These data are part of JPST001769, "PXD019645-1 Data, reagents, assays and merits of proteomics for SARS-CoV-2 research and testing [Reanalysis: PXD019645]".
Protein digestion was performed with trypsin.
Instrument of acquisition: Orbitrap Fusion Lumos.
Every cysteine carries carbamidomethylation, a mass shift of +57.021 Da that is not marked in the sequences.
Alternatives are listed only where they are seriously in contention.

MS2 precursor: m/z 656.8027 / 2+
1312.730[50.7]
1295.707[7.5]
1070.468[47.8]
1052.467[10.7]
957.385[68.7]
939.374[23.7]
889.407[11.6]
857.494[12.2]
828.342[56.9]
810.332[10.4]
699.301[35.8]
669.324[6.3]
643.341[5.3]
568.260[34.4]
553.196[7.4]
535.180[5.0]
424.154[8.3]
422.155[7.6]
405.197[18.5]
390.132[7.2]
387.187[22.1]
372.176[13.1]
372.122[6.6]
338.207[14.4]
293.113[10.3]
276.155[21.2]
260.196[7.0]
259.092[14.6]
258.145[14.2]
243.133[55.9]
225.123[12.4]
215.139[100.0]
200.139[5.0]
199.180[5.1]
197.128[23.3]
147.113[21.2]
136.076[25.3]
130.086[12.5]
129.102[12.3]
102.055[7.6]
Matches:
1. ELLEEMYEEK (0.99)
Bond coverage: 8 of 9; Observed mass: 1311.591 Da; Order not fixed by the main ion series: E1-L2
Peak annotations:
1312.730[50.7] (?)
1295.707[7.5] (?)
1070.468[47.8] (y8)
1052.467[10.7] (y8-H2O)
957.385[68.7] (y7)
939.374[23.7] (y7-H2O)
889.407[11.6] (?)
857.494[12.2] (?)
828.342[56.9] (y6)
810.332[10.4] (y6-H2O)
699.301[35.8] (y5)
669.324[6.3] (?)
643.341[5.3] (?)
568.260[34.4] (y4)
553.196[7.4] (internal EEMY)
535.180[5.0] (?)
424.154[8.3] (internal EMY)
422.155[7.6] (internal YEE)
405.197[18.5] (y3)
390.132[7.2] (internal EEM)
387.187[22.1] (y3-H2O)
372.176[13.1] (internal LEE)
372.122[6.6] (internal EEM-H2O)
338.207[14.4] (b3-H2O)
293.113[10.3] (internal YE)
276.155[21.2] (y2)
260.196[7.0] (?)
259.092[14.6] (internal EE)
258.145[14.2] (y2-H2O)
243.133[55.9] (b2)
225.123[12.4] (b2-H2O)
215.139[100.0] (a2)
200.139[5.0] (?)
199.180[5.1] (?)
197.128[23.3] (?)
147.113[21.2] (y1)
136.076[25.3] (immonium Y)
130.086[12.5] (y1-NH3)
129.102[12.3] (y1-H2O)
102.055[7.6] (a1)